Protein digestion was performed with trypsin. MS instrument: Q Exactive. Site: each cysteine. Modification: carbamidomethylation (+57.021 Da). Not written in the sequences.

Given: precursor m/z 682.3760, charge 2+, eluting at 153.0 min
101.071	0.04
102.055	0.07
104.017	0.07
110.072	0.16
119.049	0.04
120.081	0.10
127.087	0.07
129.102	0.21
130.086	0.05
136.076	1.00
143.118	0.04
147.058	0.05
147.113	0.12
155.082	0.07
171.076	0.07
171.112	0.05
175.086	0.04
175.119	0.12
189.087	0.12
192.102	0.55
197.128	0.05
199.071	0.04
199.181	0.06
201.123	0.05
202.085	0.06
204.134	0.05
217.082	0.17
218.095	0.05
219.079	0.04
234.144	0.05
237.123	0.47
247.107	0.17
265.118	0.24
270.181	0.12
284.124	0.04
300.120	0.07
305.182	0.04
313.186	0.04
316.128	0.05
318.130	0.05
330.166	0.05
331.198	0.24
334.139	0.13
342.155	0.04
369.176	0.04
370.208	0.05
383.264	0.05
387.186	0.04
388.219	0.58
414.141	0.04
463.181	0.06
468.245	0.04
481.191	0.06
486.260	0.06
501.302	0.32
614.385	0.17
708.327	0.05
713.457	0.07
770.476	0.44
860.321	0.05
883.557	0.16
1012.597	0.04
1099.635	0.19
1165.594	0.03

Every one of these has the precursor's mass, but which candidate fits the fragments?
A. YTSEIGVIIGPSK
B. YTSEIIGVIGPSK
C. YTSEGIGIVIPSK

The answer is YTSEIGVIIGPSK, option A. Matched b and y ions by option: 13 for A, 11 for B and 10 for C.

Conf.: 99%
Assignments: imm E = 102.06 | int. GP-28 = 127.09 | y1-18 = 129.10 | y1-17 = 130.09 | imm Y = 136.08 | int. IG-28 = 143.12 | y1 = 147.11 | int. GP = 155.08 | int. TS-18 = 171.08 | int. IG = 171.11 | int. TS = 189.09 | int. SE-18 = 199.07 | int. SE = 217.08 | y2 = 234.14 | a2 = 237.12 | b2-18 = 247.11 | b2 = 265.12 | int. IGV = 270.18 | int. TSE-18 = 300.12 | y3-18 = 313.19 | int. TSE = 318.13 | int. SEI = 330.17 | y3 = 331.20 | b3-18 = 334.14 | y4-18 = 370.21 | int. IGVI = 383.26 | int. SEIG = 387.19 | y4 = 388.22 | b4-18 = 463.18 | b4 = 481.19 | y5 = 501.30 | y6 = 614.39 | y7 = 713.46 | y8 = 770.48 | y9 = 883.56 | y10 = 1012.60 | y11 = 1099.64